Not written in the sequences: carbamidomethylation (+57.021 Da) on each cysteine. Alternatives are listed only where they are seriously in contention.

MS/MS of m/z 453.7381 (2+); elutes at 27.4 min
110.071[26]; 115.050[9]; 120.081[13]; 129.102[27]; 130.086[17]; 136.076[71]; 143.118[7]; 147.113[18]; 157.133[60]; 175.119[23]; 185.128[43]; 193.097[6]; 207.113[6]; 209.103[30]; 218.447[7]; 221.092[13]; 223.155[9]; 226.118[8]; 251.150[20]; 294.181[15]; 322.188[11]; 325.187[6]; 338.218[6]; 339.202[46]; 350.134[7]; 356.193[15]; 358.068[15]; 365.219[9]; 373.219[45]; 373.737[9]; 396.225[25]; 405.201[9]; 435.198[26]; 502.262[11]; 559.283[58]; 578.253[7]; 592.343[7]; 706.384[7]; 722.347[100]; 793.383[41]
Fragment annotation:
722.347: y6
136.076: Imm-Y
157.133: a2
559.283: y5
373.219: y3
185.128: b2
793.383: y7
175.119: y1
356.193: y3-NH3
221.092: int. YG
502.262: y4
350.134: int. YGE
193.097: int. YG-CO
Candidate: LAYGEPTR
Confidence in the match: high
Modified residues: none | Molecular formula: C40H63N11O13 | Calculated mass: 905.4607 Da | Mass error: +1.1 ppm | Organism: Phaffia rhodozyma | Neutral mass: 905.462 Da

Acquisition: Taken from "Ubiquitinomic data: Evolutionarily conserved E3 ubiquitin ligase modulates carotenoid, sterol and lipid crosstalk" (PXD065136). Taxon: Phaffia rhodozyma. The sample: strain: CBS 6938; genotype: wild type; material: cells; time: 12 h culture; extract: K-ε-GG ubiquitin remnant peptide enrichment. The peptides come from proteins digested with trypsin. How were the spectra acquired? On Q Exactive HF-X, using HCD.